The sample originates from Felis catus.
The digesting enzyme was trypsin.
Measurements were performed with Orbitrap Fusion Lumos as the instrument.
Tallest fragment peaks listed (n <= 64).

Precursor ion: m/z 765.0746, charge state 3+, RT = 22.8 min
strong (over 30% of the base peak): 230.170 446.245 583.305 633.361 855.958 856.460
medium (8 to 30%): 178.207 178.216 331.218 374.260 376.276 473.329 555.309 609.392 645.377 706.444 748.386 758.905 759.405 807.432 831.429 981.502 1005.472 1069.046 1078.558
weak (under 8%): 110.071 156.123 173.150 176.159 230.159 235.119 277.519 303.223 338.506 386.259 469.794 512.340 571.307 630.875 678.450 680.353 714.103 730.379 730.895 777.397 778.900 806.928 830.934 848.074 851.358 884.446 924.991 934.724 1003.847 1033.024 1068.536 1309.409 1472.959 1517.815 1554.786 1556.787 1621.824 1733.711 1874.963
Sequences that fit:
* (tmt)-TDHPPGPK(tmt)PC(cam)DC(cam)PK(tmt) [99%]
Mods: a TMT 6/10/11-plex tag on the N-terminus, a TMT 6/10/11-plex tag on K8, carbamidomethylation on C10, carbamidomethylation on C12 and a TMT 6/10/11-plex tag on K14
Theoretical neutral mass: 2292.1963 Da
Backbone bonds with an ion: 10 of 13
Stretches of unproven order: G6-K8, P9-C10
Fragment matches:
- 376.276: y1+ +K(tmt)
- 473.329: y2+ +P
- 633.361: y3+ +C(cam)
- 748.386: y4+ +D
- 1005.472: y6+ +PC(cam)
- 758.905: y9++ +GPK(tmt)
- 807.432: y10++ +P
- 855.958: y11++ +P
- 331.218: b1+ +(tmt)-T
- 446.245: b2+ +D
- 583.305: b3+ +H
- 680.353: b4+ +P
- 830.934: b11++
- 730.379: y4-H2O+
- 303.223: a1+
- 555.309: a3+
- 759.405: prec-NH3+++
- 235.119: int HP
- 512.340: int GPK(tmt)
- 609.392: int PGPK(tmt)
- 706.444: int PPGPK(tmt)
- 110.071: H immonium
- 230.170: whole tag
- 856.460: y11++ isotope